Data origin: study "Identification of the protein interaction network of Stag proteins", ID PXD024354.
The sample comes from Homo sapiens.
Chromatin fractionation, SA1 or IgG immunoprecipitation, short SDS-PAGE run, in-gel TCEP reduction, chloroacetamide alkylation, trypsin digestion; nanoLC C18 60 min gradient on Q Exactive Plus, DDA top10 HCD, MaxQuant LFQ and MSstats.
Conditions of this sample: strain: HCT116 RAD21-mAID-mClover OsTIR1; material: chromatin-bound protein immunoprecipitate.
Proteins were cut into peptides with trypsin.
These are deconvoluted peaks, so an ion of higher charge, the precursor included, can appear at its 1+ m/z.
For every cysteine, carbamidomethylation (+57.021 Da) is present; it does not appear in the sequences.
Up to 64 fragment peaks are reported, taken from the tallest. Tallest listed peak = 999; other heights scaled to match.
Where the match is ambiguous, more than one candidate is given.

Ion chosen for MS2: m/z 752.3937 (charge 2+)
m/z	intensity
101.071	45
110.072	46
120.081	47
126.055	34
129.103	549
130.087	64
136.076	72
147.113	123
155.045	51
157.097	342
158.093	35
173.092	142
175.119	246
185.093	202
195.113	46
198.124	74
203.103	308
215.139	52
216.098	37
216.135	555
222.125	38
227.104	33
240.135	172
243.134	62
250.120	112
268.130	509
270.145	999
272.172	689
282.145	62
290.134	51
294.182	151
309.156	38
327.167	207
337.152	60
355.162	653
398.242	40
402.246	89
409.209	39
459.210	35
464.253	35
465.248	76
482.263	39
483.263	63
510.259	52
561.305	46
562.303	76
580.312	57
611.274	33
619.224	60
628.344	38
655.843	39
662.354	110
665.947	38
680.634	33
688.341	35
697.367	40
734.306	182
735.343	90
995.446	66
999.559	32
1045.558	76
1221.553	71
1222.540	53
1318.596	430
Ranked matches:
  KPPAPPSPVQSQSPS (prob. 45%)
Precursor neutral mass: 1502.773 Da
What each peak is:
101.071	45	Q immonium
110.072	46	none
120.081	47	none
126.055	34	none
129.103	549	none
130.087	64	none
136.076	72	none
147.113	123	none
155.045	51	none
157.097	342	none
158.093	35	none
173.092	142	none
175.119	246	none
185.093	202	y2-H2O
195.113	46	none
198.124	74	none
203.103	308	y2
215.139	52	none
216.098	37	none
216.135	555	none
222.125	38	none
227.104	33	none
240.135	172	none
243.134	62	none
250.120	112	none
268.130	509	none
270.145	999	none
272.172	689	none
282.145	62	none
290.134	51	y3
294.182	151	none
309.156	38	none
327.167	207	none
337.152	60	none
355.162	653	none
398.242	40	none
402.246	89	none
409.209	39	none
459.210	35	none
464.253	35	none
465.248	76	none
482.263	39	none
483.263	63	none
510.259	52	none
561.305	46	none
562.303	76	none
580.312	57	none
611.274	33	none
619.224	60	none
628.344	38	none
655.843	39	none
662.354	110	none
665.947	38	none
680.634	33	none
688.341	35	none
697.367	40	none
734.306	182	none
735.343	90	none
995.446	66	none
999.559	32	b10
1045.558	76	none
1221.553	71	none
1222.540	53	none
1318.596	430	none